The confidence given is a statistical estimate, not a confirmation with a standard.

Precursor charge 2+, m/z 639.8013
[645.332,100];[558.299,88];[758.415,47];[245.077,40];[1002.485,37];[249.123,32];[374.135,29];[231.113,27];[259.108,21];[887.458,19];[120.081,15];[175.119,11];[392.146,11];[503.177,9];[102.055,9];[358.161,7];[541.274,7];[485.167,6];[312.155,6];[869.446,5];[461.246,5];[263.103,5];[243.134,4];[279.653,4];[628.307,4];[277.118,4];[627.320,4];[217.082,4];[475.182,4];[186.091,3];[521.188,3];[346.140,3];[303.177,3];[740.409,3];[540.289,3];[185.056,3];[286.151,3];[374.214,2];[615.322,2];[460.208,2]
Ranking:
- EFDELSPSAQR, probability 0.99
Modified residues: none
Elemental formula: C54H83N15O21
Error: -0.6 ppm
Share of listed intensity explained: 90%
Bonds covered: 9 of 10
From protein: Sarcoplasmic/endoplasmic reticulum calcium ATPase 2 (Atp2a2, O55143)
Position in protein: 656-666
Taxon: Mus musculus
Neutral mass: 1277.588 Da
Order not fixed by the main ion series: E1-F2
Peak identities:
[645.332,100] <y6>;[558.299,88] <y5>;[758.415,47] <y7>;[245.077,40] <internal-DE>;[1002.485,37] <y9>;[249.123,32] <a2>;[374.135,29] <b3-18>;[231.113,27] <none>;[259.108,21] <b2-18>;[887.458,19] <y8>;[120.081,15] <imm(F)>;[175.119,11] <y1>;[392.146,11] <b3>;[503.177,9] <b4-18>;[102.055,9] <a1>;[358.161,7] <internal-DEL>;[541.274,7] <y5-17>;[485.167,6] <none>;[312.155,6] <none>;[869.446,5] <y8-18>;[461.246,5] <y4>;[263.103,5] <internal-FD>;[243.134,4] <internal-EL>;[279.653,4] <y5^2>;[628.307,4] <y6-17>;[277.118,4] <b2>;[627.320,4] <y6-18>;[217.082,4] <internal-DE-28>;[475.182,4] <none>;[186.091,3] <none>;[521.188,3] <b4>;[346.140,3] <none>;[303.177,3] <y2>;[740.409,3] <y7-18>;[540.289,3] <y5-18>;[185.056,3] <none>;[286.151,3] <y2-17>;[374.214,2] <y3>;[615.322,2] <none>;[460.208,2] <none>

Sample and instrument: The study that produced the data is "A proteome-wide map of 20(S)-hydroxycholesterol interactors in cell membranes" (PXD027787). Derived from Mus musculus. The sample: strain: NIH3T3; material: cell lysate; extract: biotinylated 20(S)-hydroxycholesterol probe pulldown. For digestion, trypsin was used. Fragmentation mode: HCD.